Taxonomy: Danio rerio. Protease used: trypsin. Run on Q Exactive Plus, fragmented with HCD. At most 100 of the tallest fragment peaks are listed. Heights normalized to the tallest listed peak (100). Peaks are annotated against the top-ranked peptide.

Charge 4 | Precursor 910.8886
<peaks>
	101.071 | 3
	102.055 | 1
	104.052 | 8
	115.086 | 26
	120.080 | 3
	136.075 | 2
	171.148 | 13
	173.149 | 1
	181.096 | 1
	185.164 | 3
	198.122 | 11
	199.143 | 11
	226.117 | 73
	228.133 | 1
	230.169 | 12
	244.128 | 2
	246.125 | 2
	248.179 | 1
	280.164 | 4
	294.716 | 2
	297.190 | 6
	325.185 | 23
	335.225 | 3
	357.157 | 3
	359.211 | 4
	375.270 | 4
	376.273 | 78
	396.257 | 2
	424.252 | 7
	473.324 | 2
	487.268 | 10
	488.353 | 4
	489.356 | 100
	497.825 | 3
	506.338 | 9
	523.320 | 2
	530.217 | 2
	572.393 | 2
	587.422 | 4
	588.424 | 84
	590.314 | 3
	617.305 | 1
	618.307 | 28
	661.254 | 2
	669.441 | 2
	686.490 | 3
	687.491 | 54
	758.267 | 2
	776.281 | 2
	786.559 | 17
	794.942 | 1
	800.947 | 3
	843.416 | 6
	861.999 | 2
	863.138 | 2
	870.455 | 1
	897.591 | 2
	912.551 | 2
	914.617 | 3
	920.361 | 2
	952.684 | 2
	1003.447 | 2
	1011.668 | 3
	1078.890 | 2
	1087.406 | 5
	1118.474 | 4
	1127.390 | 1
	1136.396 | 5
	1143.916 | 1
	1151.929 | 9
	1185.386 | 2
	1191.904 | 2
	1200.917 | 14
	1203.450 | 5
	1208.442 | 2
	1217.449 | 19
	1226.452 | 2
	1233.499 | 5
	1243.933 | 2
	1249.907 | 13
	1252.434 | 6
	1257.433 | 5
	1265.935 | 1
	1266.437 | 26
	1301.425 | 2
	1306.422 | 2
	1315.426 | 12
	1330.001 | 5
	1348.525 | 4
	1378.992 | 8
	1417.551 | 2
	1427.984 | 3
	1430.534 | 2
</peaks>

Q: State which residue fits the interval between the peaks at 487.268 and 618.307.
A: The gap amounts to 131.039; the matching residue is methionine (M) at residue mass 131.040.

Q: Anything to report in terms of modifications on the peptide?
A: Yes, specifically a TMT 6/10/11-plex tag on the N-terminus, carbamidomethylation on C6, phosphorylation on S10, phosphorylation on S13 and a TMT 6/10/11-plex tag on K26.

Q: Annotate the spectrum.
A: 376.27 = y1 +K(tmt), 489.36 = y2 +L, 588.42 = y3 +V, 294.72 = y3(2+), 687.49 = y4 +V, 786.56 = y5 +V, 914.62 = y6 +Q, 1011.67 = y7 +P, 506.34 = y7(2+), 359.21 = b1 +(tmt)-E, 487.27 = b2 +Q, 618.31 = b3 +M, 843.42 = b5 +PQ, 1003.45 = b6 +C(cam), 1118.47 = b7 +D, 1233.50 = b8 +D, 1348.53 = b9 +D, 1185.39 = b17(2+), 1249.91 = b18(2+) +E, 1315.43 = b19(2+) +M, 1427.98 = b21(2+) +PQ, 897.59 = y6-NH3, 497.83 = y7-NH3(2+), 1417.55 = b10-H3PO4, 1078.89 = b16-H3PO4(2+), 1136.40 = b17-H3PO4(2+), 1200.92 = b18-H3PO4(2+), 1266.44 = b19-H3PO4(2+), 1306.42 = b19-H2O(2+), 1378.99 = b21-H3PO4(2+), 590.31 = a3, 171.15 = int. VV-CO, 198.12 = int. PQ-CO, 199.14 = int. VV, 226.12 = int. PQ, 228.13 = int. QV, 325.19 = int. PQV, 357.16 = int. QMP, 424.25 = int. PQVV, 523.32 = int. PQVVV, 530.22 = int. REDE, 101.07 = imm Q, 102.06 = imm E, 104.05 = imm M, 230.17 = tag ion

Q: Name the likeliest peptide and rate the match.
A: (tmt)-EQMPQC(cam)DDDS(ph)GDS(ph)DREDEMPQVVVLK(tmt) (99%)

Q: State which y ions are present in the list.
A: y1, y2, y3, y4, y5, y6 and y7.

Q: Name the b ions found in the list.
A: b1, b2, b3, b5, b6, b7, b8, b9, b17, b18, b19 and b21.

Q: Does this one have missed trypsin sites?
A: The peptide has 1, after R15.